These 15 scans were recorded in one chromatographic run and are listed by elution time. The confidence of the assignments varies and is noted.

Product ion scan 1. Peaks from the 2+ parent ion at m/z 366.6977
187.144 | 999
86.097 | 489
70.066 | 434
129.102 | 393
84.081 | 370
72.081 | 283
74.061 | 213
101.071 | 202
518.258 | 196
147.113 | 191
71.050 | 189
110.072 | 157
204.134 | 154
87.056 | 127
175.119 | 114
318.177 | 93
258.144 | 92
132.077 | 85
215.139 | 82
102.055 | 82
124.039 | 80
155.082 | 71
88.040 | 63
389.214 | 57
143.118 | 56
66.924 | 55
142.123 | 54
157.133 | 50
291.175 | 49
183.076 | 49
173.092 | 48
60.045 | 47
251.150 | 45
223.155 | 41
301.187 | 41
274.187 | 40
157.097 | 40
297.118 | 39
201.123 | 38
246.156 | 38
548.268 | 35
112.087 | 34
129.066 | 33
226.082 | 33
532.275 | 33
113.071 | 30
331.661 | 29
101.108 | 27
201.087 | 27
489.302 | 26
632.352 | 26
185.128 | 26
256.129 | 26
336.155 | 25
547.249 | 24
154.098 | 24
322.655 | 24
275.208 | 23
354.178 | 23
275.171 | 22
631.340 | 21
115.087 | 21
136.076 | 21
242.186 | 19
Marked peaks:
mz,ion
187.144,a2
86.097,imm. L/I
129.102,y1-H2O
84.081,imm. K-NH3
74.061,a1
518.258,y5
147.113,y1
204.134,y2
87.056,imm. N
318.177,y3
215.139,b2
102.055,imm. E
389.214,y4
101.108,imm. K
631.340,y6
Proposed peptide: TIEANGK, 99%

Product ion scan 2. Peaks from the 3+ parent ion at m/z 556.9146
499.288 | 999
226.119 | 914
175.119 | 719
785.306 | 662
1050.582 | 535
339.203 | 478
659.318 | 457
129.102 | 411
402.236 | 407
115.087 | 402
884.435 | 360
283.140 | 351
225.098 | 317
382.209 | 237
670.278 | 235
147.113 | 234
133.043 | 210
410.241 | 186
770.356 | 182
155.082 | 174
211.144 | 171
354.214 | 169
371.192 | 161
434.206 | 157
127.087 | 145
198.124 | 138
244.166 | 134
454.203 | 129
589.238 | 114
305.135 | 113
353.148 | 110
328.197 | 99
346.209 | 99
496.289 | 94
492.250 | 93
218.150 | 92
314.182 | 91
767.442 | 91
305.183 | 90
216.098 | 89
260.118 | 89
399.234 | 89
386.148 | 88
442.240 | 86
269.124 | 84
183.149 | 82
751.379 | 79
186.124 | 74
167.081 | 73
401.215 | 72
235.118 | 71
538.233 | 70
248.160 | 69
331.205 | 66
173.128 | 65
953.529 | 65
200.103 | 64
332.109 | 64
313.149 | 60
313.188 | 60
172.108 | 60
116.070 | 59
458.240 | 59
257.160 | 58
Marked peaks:
mz,ion
499.288,y5
785.306,b7
659.318,y6
129.102,y1-H2O
402.236,y4
884.435,y8
225.098,b2
670.278,b6
147.113,y1
133.043,imm. C(cam)
770.356,y7-NH3
434.206,y8-NH3^2+
454.203,b4
305.183,y3
386.148,internal PQC(cam)
269.124,b5-H2O^2+
538.233,b5-NH3
248.160,y2
332.109,internal TDD
116.070,y2-NH3^2+
Proposed peptide: HSQTTDDPQC(cam)PPGTK, 99%

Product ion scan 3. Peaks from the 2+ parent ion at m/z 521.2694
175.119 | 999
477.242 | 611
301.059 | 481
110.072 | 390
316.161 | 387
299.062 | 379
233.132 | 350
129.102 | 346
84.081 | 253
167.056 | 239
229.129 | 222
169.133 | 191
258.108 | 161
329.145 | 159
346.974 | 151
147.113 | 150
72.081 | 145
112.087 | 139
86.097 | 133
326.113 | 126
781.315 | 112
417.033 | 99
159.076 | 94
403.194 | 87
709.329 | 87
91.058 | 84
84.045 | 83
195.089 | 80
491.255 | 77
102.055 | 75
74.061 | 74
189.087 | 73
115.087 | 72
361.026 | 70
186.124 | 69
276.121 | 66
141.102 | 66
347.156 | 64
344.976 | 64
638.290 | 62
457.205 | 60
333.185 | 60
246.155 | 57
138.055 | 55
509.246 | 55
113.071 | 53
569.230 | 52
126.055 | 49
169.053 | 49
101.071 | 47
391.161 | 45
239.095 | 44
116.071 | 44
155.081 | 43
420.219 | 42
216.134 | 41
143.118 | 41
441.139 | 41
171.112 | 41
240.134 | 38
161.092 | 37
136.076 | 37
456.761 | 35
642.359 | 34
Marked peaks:
mz,ion
110.072,imm. H
129.102,y1-H2O
84.081,imm. K-NH3
147.113,y1
72.081,imm. V
86.097,imm. L/I
709.329,b7
84.045,imm. E-H2O
195.089,b2
102.055,imm. E
638.290,b6
509.246,b5
216.134,y2-H2O
Proposed peptide: HGSNIEAVSK, 90%

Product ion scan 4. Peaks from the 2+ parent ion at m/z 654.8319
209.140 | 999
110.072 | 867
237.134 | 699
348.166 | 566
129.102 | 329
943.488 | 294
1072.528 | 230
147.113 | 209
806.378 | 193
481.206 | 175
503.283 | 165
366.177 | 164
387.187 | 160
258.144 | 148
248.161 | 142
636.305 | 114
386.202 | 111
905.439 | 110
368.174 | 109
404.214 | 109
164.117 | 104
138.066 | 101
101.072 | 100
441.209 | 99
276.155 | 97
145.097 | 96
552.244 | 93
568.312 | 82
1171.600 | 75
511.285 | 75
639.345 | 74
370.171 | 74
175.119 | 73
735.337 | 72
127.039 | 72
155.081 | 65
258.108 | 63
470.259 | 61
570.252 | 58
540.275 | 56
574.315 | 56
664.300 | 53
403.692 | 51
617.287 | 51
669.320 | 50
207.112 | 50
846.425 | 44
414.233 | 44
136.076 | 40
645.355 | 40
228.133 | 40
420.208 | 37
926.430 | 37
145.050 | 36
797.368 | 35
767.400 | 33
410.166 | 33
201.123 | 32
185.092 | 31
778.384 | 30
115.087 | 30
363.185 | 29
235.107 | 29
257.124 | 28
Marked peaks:
mz,ion
209.140,a2
110.072,imm. H
237.134,b2
348.166,b3-H2O
129.102,y1-H2O
943.488,y9
1072.528,y10
147.113,y1
806.378,b8
503.283,y4
366.177,b3
387.187,y3-NH3
258.144,y2-H2O
636.305,a6
386.202,y3-H2O
905.439,b9
368.174,b7^2+
404.214,y3
101.072,imm. Q
441.209,internal PSNAA
276.155,y2
1171.600,y11
370.171,internal PSNA
735.337,b7
258.108,internal QE
540.275,internal PSNAAV
574.315,y5
664.300,b6
403.692,b8^2+
846.425,y8
645.355,y6
228.133,internal VQ
185.092,internal PS
778.384,a8
257.124,internal NAA
Proposed peptide: HVEPSNAAVQEK, 99%

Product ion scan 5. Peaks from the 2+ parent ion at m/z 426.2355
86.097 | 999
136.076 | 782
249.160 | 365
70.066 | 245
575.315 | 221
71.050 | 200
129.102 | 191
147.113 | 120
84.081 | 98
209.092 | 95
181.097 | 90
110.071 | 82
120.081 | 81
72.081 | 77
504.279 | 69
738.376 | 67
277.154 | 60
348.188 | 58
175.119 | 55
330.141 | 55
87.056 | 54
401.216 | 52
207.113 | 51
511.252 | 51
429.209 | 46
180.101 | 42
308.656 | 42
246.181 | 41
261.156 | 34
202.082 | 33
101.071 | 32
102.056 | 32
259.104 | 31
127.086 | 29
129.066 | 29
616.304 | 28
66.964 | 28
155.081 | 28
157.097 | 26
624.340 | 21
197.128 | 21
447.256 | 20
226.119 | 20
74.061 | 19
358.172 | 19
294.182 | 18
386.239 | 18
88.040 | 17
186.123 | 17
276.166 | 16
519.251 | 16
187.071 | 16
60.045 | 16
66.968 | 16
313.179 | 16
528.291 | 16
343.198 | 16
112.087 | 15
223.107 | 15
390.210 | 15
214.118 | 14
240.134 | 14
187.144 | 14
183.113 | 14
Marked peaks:
mz,ion
86.097,imm. L/I
136.076,imm. Y
249.160,a2
575.315,y6
129.102,y1-H2O
147.113,y1
84.081,imm. K-NH3
72.081,imm. V
504.279,y5
738.376,y7
277.154,b2
348.188,b3
330.141,internal AGSN
87.056,imm. N
246.181,y2
202.082,internal SN
101.071,internal AG-CO
259.104,internal GSN
129.066,internal AG
447.256,y4
358.172,internal GSNV
186.123,internal NV-CO
60.045,imm. S
343.198,y3-NH3
214.118,internal NV
Proposed peptide: LYAGSNVK, 99%

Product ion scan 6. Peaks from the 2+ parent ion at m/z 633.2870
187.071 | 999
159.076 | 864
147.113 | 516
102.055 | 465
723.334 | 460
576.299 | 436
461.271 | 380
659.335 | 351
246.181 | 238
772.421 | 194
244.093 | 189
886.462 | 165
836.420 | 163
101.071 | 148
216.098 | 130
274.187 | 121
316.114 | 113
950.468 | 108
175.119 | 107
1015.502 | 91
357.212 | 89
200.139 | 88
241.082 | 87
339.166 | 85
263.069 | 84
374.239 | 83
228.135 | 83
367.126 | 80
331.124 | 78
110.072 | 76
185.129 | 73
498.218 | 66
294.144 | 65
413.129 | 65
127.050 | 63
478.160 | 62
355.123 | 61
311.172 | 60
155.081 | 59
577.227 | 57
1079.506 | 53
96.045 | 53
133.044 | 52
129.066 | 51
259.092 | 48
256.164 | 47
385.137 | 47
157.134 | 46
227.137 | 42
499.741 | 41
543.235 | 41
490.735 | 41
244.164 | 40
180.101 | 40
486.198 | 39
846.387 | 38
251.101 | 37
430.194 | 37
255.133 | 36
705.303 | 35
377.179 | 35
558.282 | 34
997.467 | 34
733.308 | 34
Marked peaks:
mz,ion
187.071,b2
159.076,a2
147.113,y1
102.055,imm. E
723.334,y6
576.299,y5
461.271,y4
659.335,y6-CH4SO
246.181,y2
772.421,y7-CH4SO
244.093,internal EN
886.462,y8-CH4SO
836.420,y7
101.071,imm. Q
216.098,internal SQ
316.114,b3
950.468,y8
1015.502,y9-CH4SO
357.212,y3-NH3
200.139,internal NL-CO
241.082,internal EE-H2O
263.069,internal M(ox)D
374.239,y3
228.135,internal NL
331.124,internal DSQ
413.129,b4-NH3
478.160,internal M(ox)DSQ
1079.506,y9
259.092,internal EE
543.235,b5
430.194,internal DSQV
558.282,y5-H2O
Proposed peptide: GEENLM(ox)DSQVK, 99%

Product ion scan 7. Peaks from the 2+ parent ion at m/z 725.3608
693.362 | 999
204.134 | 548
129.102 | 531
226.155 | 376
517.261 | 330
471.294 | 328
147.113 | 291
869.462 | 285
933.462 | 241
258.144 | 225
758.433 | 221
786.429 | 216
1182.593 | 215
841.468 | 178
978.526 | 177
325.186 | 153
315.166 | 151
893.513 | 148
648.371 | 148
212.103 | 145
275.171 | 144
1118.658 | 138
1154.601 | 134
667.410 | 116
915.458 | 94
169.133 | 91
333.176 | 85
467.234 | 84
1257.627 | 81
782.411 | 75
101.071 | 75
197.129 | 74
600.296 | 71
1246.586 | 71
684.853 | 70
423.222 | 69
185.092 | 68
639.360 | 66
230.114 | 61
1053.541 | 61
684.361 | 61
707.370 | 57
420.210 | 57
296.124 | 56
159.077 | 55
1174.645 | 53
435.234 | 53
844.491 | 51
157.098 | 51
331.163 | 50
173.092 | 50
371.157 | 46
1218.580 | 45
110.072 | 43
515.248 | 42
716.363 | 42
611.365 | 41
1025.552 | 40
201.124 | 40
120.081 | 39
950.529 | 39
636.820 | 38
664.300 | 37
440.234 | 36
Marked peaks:
mz,ion
693.362,precursor-CH4SO^2+
204.134,y2
129.102,y1-H2O
517.261,y5
147.113,y1
869.462,b8-CH4SO
933.462,b8
758.433,a7
786.429,b7
1182.593,b11-CH4SO
315.166,b3
915.458,b8-H2O
333.176,y3
467.234,b8^2+
600.296,y6-CH4SO
1246.586,b11
639.360,b6
420.210,y4
371.157,internal PSEG
716.363,precursor-H2O^2+
611.365,a6
201.124,b2
120.081,imm. F
664.300,y6
Proposed peptide: LSNRPAFM(ox)PSEGK, 50%; ISNRPAFM(ox)PSEGK, 50%

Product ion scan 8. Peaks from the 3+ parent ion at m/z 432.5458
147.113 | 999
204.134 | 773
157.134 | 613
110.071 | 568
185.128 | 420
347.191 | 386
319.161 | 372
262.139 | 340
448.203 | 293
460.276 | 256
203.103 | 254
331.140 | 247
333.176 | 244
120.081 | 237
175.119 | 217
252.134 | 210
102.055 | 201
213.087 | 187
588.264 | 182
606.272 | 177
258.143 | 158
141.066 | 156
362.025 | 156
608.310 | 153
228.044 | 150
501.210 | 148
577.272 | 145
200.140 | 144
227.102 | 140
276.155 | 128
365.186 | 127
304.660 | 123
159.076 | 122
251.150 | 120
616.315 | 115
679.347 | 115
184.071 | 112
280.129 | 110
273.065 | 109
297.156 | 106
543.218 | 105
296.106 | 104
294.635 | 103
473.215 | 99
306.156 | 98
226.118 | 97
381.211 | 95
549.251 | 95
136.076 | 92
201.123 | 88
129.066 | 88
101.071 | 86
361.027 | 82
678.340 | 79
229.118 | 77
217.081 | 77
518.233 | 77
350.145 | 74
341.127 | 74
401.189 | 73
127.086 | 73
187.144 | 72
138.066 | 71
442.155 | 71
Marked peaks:
mz,ion
147.113,y1
110.071,imm. H
262.139,y2
448.203,y4
333.176,y3
588.264,y6-H2O
606.272,y6
577.272,b5
200.140,a2
294.635,y6-H2O^2+
549.251,y5
350.145,internal HPD
Proposed peptide: NLHPDLGTDADK, 99%

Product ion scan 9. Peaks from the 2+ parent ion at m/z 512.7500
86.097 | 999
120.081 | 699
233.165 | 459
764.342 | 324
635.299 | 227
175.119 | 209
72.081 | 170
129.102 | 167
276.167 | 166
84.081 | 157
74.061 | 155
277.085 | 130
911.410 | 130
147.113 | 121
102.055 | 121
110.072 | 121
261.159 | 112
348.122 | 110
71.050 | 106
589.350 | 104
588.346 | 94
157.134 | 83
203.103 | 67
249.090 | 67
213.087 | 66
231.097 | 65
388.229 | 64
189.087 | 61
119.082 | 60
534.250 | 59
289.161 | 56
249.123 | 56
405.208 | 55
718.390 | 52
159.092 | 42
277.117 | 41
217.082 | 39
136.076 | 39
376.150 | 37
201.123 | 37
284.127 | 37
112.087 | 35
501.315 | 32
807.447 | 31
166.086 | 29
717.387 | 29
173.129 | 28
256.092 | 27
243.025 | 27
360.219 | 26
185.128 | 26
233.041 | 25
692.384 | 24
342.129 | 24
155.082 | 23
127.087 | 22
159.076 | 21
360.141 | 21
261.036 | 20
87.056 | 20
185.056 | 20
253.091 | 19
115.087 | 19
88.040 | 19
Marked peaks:
mz,ion
86.097,imm. L/I
120.081,imm. F
233.165,a2
764.342,y6
635.299,y5
175.119,y1
276.167,y2
74.061,imm. T
911.410,y7
102.055,imm. E
261.159,b2
203.103,internal ET-CO
213.087,internal ET-H2O
231.097,internal ET
534.250,y4
249.123,internal FE-CO
405.208,y3
277.117,internal FE
112.087,imm. R-NH3
342.129,internal ETE-H2O
360.141,internal ETE
Proposed peptide: LFETEETR, 99%

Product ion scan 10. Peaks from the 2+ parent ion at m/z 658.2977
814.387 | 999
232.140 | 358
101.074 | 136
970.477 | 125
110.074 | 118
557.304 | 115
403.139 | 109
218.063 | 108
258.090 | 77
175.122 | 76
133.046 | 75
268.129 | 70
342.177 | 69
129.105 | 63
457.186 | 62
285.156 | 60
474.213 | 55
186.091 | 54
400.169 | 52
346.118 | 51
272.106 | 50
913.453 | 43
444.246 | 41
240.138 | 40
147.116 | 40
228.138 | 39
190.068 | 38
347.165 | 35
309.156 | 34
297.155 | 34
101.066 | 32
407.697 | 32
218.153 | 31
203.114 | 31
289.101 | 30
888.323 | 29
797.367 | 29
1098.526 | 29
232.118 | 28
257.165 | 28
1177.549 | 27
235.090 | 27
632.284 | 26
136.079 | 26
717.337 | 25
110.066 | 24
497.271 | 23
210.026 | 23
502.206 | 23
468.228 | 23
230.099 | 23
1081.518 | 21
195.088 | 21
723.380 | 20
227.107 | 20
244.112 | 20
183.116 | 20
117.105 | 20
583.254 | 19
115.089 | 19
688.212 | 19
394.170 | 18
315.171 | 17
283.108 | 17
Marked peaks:
mz,ion
814.387,y7
232.140,y2
970.477,y9
557.304,y5
403.139,b4
218.063,b2
258.090,internal PC(cam)
175.122,y1
285.156,internal QGV
474.213,a5
346.118,b3
913.453,y8
190.068,a2
347.165,y3
407.697,y7^2+
797.367,y7-NH3
1098.526,y10
717.337,y6
502.206,b5
468.228,internal PC(cam)PI
1081.518,y10-NH3
583.254,internal PC(cam)PID
Proposed peptide: GC(cam)QGVPC(cam)PIDGR, 99%

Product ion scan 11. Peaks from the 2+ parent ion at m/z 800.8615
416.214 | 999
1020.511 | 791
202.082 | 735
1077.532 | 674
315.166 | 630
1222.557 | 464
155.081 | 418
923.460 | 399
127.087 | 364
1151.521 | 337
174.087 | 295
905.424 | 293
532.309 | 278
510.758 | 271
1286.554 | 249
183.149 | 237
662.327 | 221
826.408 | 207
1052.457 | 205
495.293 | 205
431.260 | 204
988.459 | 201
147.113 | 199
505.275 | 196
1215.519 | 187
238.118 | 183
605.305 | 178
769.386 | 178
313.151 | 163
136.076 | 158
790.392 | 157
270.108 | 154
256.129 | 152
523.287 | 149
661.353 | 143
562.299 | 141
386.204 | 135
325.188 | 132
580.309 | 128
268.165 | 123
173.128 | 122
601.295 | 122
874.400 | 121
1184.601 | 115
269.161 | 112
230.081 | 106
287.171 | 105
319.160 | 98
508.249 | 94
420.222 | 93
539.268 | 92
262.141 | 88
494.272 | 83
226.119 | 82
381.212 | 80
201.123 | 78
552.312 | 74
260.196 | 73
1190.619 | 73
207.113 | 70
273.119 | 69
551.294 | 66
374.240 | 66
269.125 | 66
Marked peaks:
mz,ion
202.082,b2
315.166,b3
1222.557,y11-CH4SO
1151.521,y10-CH4SO
174.087,a2
905.424,y8
532.309,y5
1286.554,y11
1052.457,y9
431.260,y4
988.459,y9-CH4SO
147.113,y1
1215.519,y10
136.076,imm. Y
790.392,y7
661.353,y6
386.204,b4
287.171,a3
260.196,y2
273.119,internal TGN
374.240,y3
Proposed peptide: NSIAYM(ox)DEETGNLK, 99%
Probable co-eluting peptide: GPTGPIGPPGPAGQPGDK, charge 2, m/z 800.41; its peaks: b2 155.081, b3 256.129, y2 262.141, b4 313.151, y3 319.160, y4 416.214, b6 523.287, b7 580.309, y6 601.295, y8 769.386, y9 826.408, y10 923.460, y11 1020.511, y12 1077.532, b14 1184.601, y13 1190.619

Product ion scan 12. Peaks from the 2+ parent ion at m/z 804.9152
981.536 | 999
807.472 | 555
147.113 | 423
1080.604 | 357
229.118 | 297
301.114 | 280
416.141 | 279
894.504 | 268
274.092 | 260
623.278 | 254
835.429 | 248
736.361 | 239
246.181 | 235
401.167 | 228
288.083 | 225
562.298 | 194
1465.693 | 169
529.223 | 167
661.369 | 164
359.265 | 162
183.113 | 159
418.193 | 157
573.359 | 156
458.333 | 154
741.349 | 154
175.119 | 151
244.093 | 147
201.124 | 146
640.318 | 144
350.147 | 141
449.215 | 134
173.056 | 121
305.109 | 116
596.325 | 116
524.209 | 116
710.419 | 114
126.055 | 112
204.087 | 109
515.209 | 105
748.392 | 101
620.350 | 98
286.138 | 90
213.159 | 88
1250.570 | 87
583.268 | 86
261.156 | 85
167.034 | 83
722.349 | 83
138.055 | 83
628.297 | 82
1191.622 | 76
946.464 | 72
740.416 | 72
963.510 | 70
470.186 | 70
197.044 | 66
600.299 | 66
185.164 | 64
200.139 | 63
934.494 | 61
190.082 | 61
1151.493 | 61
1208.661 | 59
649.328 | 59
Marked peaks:
mz,ion
981.536,y9
807.472,y7
147.113,y1
1080.604,y10
229.118,b2
301.114,internal GDQ
416.141,internal DGDQ
894.504,y8
246.181,y2
401.167,b4
288.083,internal DGD
562.298,internal PHDVL
529.223,b5
661.369,internal PHDVLV
359.265,y3
573.359,y5
458.333,y4
244.093,internal DQ
201.124,a2
350.147,internal PHD
449.215,internal PHDV
173.056,internal DG
596.325,y11-NH3^2+
710.419,y6
286.138,b3
213.159,internal VL
1250.570,b12
628.297,b6
600.299,a6
185.164,internal VL-CO
1151.493,b11
1208.661,y11
Proposed peptide: LDGDQVSSPHDVLVK, 99%

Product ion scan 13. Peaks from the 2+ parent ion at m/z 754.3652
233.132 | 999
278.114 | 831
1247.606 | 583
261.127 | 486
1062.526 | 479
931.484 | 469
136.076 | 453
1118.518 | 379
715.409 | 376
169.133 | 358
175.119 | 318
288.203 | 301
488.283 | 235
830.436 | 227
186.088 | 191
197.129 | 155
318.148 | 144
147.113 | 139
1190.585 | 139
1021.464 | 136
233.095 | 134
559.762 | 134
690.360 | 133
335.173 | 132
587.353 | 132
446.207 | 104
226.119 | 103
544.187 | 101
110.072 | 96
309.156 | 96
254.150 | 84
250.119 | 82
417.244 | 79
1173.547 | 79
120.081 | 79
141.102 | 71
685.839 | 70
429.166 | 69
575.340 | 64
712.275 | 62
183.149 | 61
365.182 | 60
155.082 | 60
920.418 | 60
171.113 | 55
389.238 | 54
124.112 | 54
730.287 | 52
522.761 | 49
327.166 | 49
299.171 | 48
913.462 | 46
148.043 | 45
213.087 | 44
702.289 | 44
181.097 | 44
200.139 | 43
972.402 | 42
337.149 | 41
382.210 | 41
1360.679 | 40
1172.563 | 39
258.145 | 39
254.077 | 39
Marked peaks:
mz,ion
233.132,a2
1247.606,y11
261.127,b2
1062.526,y9
931.484,y8
715.409,y6
175.119,y1
288.203,y2
488.283,y4
830.436,y7
186.088,internal GQ
197.129,b2-CH4SO
318.148,b3
1190.585,y10
233.095,internal MT
587.353,y5
446.207,b4
254.150,b3-CH4SO
417.244,y3
1173.547,y10-NH3
171.113,internal LG
522.761,y9-H2O^2+
299.171,internal LGQ
382.210,b4-CH4SO
1360.679,y12
1172.563,y10-H2O
Proposed peptide: M(ox)LGQMTDQVAELR, 99%

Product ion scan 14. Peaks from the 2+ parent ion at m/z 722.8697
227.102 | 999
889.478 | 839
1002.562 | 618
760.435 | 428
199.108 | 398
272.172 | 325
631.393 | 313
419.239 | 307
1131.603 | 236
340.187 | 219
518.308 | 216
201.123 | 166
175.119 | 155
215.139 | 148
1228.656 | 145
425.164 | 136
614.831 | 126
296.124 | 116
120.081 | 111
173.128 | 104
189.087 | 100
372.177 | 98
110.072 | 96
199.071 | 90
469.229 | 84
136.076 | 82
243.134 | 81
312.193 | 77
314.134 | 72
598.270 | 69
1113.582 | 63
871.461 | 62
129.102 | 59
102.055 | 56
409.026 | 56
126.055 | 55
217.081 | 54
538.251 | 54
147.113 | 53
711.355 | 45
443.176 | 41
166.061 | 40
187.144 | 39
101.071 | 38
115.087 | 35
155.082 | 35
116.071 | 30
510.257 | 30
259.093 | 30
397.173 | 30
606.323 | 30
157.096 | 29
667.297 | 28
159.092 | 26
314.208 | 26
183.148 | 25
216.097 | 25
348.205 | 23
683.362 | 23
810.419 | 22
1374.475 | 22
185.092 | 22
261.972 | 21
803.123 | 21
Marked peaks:
mz,ion
227.102,internal PE
889.478,y7
1002.562,y8
760.435,y6
199.108,internal PE-CO
272.172,y2
631.393,y5
419.239,y3
1131.603,y9
340.187,internal PEI
518.308,y4
175.119,y1
215.139,internal EI-CO
1228.656,y10
425.164,b4-H2O
614.831,y10^2+
296.124,b3-H2O
120.081,imm. F
189.087,a2
372.177,internal EIE
199.071,b2-H2O
469.229,internal PEIE
243.134,internal EI
314.134,b3
598.270,internal PEIEE
871.461,y7-H2O
102.055,a1
217.081,b2
538.251,b5-H2O
711.355,internal PEIEEI
443.176,b4
259.093,internal EE
606.323,y10-NH3^2+
157.096,internal SP-CO
667.297,b6-H2O
185.092,internal SP
Proposed peptide: ESPEIEEIVFPR, 99%

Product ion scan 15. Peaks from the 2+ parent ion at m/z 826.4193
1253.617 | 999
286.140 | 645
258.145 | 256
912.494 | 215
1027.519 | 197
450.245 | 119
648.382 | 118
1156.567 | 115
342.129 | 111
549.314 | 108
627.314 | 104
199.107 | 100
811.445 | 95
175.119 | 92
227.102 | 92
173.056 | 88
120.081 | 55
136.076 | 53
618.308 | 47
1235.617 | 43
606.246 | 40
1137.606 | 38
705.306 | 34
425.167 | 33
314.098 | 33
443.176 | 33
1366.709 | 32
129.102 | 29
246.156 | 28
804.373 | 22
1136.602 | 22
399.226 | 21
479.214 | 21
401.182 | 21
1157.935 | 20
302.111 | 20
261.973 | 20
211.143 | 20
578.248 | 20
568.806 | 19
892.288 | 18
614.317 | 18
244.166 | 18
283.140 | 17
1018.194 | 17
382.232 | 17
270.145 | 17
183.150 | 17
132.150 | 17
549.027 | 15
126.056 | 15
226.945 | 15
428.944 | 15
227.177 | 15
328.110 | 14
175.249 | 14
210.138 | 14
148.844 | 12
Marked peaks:
mz,ion
1253.617,y11
286.140,b3
258.145,a3
912.494,y8
1027.519,y9
450.245,y4
648.382,y6
1156.567,y10
342.129,internal PED
549.314,y5
627.314,y11^2+
199.107,internal PE-CO
811.445,y7
175.119,y1
227.102,internal PE
173.056,b2
120.081,imm. F
136.076,imm. Y
618.308,y11-H2O^2+
1235.617,y11-H2O
705.306,internal PEDTYV
443.176,internal PEDT
1366.709,y12
246.156,y2
399.226,b4
479.214,internal DTYV
211.143,internal LP
183.150,internal LP-CO
227.177,internal LL
Proposed peptide: DGLLPEDTYVVGFAR, 99%

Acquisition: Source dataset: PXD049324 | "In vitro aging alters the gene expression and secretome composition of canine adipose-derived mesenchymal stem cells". The material is from Canis lupus familiaris. Proteins were proteolysed with trypsin. Instrument = Q Exactive Plus.